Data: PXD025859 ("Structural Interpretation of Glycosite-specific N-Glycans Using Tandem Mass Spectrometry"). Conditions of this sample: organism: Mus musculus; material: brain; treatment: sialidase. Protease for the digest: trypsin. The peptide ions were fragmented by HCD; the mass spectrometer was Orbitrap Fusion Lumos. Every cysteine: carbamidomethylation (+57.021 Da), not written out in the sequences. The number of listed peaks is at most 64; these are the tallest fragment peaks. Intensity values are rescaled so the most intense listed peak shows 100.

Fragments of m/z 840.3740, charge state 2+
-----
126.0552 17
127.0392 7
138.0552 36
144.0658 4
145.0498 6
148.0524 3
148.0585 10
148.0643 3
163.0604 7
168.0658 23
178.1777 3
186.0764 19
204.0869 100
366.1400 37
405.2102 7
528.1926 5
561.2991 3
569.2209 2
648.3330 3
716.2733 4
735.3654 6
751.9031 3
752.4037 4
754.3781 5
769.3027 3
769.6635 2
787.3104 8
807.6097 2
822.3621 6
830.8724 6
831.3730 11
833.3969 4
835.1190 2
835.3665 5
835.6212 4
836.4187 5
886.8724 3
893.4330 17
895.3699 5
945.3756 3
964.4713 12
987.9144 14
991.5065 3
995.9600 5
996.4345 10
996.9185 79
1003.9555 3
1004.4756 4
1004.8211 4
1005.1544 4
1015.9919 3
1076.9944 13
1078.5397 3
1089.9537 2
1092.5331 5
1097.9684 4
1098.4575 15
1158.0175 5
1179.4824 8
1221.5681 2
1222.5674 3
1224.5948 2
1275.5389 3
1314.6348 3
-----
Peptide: EAEQ[+0.9840]EQAGTSSGVTER [0.75]; alternatively EAEQEQ[+0.9840]AGTSSGVTER [0.15]
The doubt is over which residue is modified.
Protein match: Ubiquitin carboxyl-terminal hydrolase 11 (Usp11, Q99K46)
Protein positions: 637-652
Protein's organism: Mus musculus
Matched peaks, assuming the first: y3 405.2102 | y5 561.2991 | y6 648.3330 | b6 716.2733 | y7 735.3654 | b7-18 769.3027 | b7 787.3104 | precursor-18^2 831.3730 | y8 836.4187 | y9 893.4330 | b9 945.3756 | y10 964.4713 | y11 1092.5331 | y12 1221.5681 | y12+i 1222.5674 | b13 1275.5389